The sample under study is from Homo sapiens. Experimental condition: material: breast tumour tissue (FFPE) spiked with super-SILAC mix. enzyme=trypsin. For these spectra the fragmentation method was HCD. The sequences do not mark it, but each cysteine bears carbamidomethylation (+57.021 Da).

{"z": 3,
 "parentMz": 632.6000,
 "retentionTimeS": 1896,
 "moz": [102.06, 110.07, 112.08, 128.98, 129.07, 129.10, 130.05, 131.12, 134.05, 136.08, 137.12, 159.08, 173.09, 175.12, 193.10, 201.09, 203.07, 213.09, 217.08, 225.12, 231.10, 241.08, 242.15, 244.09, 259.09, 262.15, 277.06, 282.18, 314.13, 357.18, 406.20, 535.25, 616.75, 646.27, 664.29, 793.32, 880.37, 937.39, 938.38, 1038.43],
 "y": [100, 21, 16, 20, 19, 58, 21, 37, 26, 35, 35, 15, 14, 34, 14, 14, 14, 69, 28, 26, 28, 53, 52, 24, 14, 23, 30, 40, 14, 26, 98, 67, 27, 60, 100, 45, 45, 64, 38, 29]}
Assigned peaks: y1 +R (175.12), y2 +S (262.15), y4 +GS (406.20), y5 +E (535.25), y6 +E (664.29), y7 +E (793.32), y8 +S (880.37), y9 +G (937.39), y10 +T (1038.43), b2 +LQ (242.15), b3 +D (357.18), b6 +SSD (646.27), y12-H2O^2 (616.75), b2-NH3 (225.12), int TG (159.08), int DS (203.07), int DP (213.09), int DT (217.08), int EE-CO (231.10), int EE-H2O (241.08), int QD (244.09), int EE (259.09), int PDT (314.13), E immonium (102.06)
Rank 1: LQDSSDPDTGSEEEGSSR
P(correct): 99%
Modifications: none | Elemental formula: C72H114N22O38 | Precursor mass error: +6.2 ppm | Backbone bonds with an ion: 12 of 17 | Protein: Rho guanine nucleotide exchange factor 2 (ARHGEF2, Q92974) | Order taken from the database: L1-Q2, S4-D6, P7-D8, G15-S16